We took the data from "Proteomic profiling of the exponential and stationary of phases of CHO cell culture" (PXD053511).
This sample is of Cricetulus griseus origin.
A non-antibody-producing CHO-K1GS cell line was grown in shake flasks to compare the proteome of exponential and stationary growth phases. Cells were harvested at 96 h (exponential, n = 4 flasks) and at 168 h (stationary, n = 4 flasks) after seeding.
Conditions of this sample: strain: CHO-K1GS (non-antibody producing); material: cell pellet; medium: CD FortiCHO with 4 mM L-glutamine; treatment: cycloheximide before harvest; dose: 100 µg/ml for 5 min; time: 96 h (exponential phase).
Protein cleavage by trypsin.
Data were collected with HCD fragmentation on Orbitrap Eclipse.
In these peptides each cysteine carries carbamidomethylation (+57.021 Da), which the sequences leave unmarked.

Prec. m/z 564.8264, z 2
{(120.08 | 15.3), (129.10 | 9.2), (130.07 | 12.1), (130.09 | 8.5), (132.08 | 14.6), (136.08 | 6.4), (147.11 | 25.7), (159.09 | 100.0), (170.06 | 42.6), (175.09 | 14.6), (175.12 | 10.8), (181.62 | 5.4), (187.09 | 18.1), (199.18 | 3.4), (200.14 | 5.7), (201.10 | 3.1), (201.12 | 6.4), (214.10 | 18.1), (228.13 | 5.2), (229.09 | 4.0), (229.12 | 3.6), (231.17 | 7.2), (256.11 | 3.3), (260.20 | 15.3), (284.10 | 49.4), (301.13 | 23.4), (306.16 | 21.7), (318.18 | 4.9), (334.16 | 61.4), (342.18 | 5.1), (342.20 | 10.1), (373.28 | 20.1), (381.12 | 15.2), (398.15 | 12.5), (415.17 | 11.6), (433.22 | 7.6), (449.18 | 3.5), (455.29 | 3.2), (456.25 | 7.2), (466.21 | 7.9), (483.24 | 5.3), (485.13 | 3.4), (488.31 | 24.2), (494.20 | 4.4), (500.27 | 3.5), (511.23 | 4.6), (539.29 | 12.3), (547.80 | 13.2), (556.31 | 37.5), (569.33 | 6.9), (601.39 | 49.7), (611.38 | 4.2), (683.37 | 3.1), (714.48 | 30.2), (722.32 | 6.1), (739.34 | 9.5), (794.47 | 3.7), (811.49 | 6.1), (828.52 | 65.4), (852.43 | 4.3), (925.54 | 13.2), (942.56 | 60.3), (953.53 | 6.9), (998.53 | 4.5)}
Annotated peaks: y1 = 147.11 | y2 = 260.20 | y3 = 373.28 | y4 = 488.31 | y5 = 601.39 | y6 = 714.48 | y7 = 828.52 | y8 = 942.56 | b2 = 301.13 | b3 = 415.17 | y1-18 = 129.10 | y1-17 = 130.09 | y7-17 = 811.49 | y8-17 = 925.54 | b2-17 = 284.10 | b3-17 = 398.15 | b4-17 = 511.23 | b6-17 = 739.34 | b7-17 = 852.43 | p-17^2+ = 556.31 | internal NI-28 = 200.14 | internal LD-28 = 201.12 | internal NI = 228.13 | internal NN = 229.09 | internal LD = 229.12 | internal NNI = 342.18 | internal ILD = 342.20 | internal ILDL = 455.29 | internal NILD = 456.25 | imm(W) = 159.09
Match: WNNILDLLK
How sure: 0.99
Alternatives: none in contention
PTMs: none
Monoisotopic mass: 1127.6339 Da
Mass error: +3.9 ppm
Intensity explained: 63%
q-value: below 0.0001